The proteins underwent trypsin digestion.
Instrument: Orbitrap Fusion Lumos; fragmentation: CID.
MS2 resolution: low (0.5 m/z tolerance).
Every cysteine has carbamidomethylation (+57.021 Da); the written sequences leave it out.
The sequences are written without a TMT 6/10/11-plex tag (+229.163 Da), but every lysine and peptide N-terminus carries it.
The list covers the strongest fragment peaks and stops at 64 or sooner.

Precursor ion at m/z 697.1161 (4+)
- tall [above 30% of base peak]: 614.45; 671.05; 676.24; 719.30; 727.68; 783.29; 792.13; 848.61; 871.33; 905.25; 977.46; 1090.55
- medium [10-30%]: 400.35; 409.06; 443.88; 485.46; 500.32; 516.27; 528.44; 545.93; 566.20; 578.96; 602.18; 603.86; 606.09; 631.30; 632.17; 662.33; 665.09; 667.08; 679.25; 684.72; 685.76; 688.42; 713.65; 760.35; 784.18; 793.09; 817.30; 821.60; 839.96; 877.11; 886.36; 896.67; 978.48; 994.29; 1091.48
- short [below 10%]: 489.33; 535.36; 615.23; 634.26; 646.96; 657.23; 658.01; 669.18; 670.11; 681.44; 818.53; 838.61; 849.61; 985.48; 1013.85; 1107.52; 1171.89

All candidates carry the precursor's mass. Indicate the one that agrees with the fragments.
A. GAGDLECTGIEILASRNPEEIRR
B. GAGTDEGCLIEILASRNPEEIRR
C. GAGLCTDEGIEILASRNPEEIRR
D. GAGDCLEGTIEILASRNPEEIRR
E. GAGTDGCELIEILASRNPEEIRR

Best fit: B
Compare the matched b and y ions: 18 for A, 29 for B, 19 for C, 17 for D and 25 for E.

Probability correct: 0.99
Annotation: 516.27 [b4]; 566.20 [y14^3]; 578.96 [y9^2]; 614.45 [y10^2]; 631.30 [b5]; 632.17 [b5 13C]; 667.08 [b11^2]; 671.05 [y11^2]; 676.24 [y17^3]; 719.30 [y18^3]; 727.68 [y12^2]; 760.35 [b6]; 792.13 [y13^2]; 817.30 [b7]; 848.61 [y14^2]; 871.33 [b22^3]; 905.25 [y15^2]; 977.46 [b8]; 978.48 [b8 13C]; 994.29 [b17^2]; 1013.85 [y17^2]; 1090.55 [b9]; 1091.48 [b9 13C]; 1171.89 [b20^2]